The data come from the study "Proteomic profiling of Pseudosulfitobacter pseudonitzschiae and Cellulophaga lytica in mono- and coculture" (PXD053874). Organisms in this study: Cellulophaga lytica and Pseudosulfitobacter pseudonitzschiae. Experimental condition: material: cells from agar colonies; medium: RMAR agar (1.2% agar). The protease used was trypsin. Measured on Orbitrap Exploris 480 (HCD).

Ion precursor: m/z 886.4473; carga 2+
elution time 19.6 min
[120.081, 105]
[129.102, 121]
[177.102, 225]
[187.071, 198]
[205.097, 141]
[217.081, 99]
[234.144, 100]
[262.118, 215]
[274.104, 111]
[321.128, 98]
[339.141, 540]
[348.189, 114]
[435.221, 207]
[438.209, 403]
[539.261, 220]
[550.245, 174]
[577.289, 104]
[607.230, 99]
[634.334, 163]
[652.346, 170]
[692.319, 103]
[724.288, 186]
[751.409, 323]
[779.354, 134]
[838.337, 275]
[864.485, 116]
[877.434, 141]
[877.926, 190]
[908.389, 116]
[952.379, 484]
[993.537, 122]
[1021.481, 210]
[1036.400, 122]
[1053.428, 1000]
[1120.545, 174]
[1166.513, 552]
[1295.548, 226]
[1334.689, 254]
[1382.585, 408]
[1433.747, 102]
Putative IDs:
1) SNHVTLVLESN(+0.98)NKTQS	70%
2) SNHVTLVLESNNKTQ(+0.98)S	20%
3) SNHVTLVLESNN(+0.98)KTQS	5%
The peaks do not settle the modification site.
Source protein: Large ribosomal subunit protein uL22 (rplV, F0REZ7)
Taxon: Cellulophaga lytica
Peak labels (top candidate): 339.141 (b3), 438.209 (b4), 751.409 (b7), 1334.689 (y12), 539.261 (b5), 1021.481 (y9), 877.926 (precursor-NH3^2+), 1120.545 (y10), 652.346 (b6), 634.334 (b6-H2O), 877.434 (precursor-H2O^2+), 779.354 (y7), 993.537 (b9), 864.485 (b8), 908.389 (y8), 577.289 (y5), 692.319 (y6), 1433.747 (y13), 217.081 (y2-NH3), 321.128 (b3-H2O)